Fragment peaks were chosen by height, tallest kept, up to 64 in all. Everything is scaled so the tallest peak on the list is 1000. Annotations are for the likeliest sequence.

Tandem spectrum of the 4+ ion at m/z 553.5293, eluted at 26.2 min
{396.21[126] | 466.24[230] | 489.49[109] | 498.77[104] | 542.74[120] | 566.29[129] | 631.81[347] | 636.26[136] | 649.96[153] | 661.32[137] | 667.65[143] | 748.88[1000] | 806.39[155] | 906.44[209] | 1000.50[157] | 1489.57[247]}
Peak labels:
466.24  y8++
566.29  y10++
631.81  y11++
748.88  y13++
Best hit: IVSTAENPHMSIPETESGRR (toss-up, 60%)

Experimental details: Sample: Arabidopsis thaliana. Recorded for this sample: strain: Col-0; time: 2.5 weeks growth; medium: soil, 16 hour photoperiod. The peptides come from proteins digested with trypsin. Acquisition was done on Q Exactive.